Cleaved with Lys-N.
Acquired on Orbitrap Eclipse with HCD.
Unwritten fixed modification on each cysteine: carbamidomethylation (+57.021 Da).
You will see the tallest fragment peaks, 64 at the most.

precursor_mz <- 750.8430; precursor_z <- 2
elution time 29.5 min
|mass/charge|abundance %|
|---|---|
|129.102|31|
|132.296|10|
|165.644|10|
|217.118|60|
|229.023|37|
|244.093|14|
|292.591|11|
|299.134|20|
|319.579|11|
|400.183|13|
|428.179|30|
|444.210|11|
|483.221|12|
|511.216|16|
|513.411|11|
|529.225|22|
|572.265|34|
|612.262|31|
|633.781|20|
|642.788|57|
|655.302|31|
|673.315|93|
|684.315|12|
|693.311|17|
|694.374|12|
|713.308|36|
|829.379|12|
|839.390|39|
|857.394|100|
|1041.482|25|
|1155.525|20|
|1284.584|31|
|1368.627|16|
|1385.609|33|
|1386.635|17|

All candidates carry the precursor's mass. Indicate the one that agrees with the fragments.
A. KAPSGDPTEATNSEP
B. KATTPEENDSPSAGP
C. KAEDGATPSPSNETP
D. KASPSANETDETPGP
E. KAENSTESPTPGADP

C

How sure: confident, 99%
Peaks accounted for: 217.12 (y2+) | 244.09 (internal NE) | 299.13 (internal PSN) | 428.18 (internal PSNE) | 444.21 (b4+) | 483.22 (b5-H2O+) | 529.23 (y5-H2O+) | 572.27 (b6+) | 612.26 (internal PSPSNE) | 633.78 (b13-H2O++) | 642.79 (b13++) | 655.30 (b7-H2O+) | 673.32 (b7+) | 684.32 (b14-H2O++) | 693.31 (b14++) | 713.31 (y7-H2O+) | 839.39 (b9-H2O+) | 857.39 (b9+) | 1041.48 (b11+) | 1155.53 (b12+) | 1284.58 (b13+) | 1385.61 (b14+)